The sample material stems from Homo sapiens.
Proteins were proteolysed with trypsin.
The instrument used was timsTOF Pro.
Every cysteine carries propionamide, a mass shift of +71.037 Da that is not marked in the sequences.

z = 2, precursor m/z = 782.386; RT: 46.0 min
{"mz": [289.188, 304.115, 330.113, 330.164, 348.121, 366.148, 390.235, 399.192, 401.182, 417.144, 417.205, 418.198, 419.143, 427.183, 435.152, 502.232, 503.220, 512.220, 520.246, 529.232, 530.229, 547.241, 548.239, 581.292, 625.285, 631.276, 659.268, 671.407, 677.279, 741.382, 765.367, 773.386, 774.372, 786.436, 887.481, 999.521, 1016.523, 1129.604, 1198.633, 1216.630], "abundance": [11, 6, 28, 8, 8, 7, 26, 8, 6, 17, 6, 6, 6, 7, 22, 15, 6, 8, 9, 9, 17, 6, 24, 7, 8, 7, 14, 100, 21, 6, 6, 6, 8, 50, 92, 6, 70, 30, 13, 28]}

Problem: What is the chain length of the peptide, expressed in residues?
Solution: A total of 15 residues.

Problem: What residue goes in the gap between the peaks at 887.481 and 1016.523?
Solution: That is a gap of 129.042, so it matches glutamate (E) (residue mass 129.043).

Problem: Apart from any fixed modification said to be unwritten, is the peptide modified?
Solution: None to report.

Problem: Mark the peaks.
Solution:
y3 289.188
y4 390.235
y7 671.407
y8 786.436
y9 887.481
y10 1016.523
y11 1129.604
y12 1216.630
b3 348.121
b4 435.152
b5 548.239
b6 677.279
y12-H2O 1198.633
b3-H2O 330.113
b4-H2O 417.144
b5-H2O 530.229
b6-H2O 659.268
a5 520.246
precursor-H2O 2+ 773.386
internal SES 304.115
internal ESL 330.164

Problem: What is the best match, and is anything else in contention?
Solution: MSESLETDPAITAAK - 0.99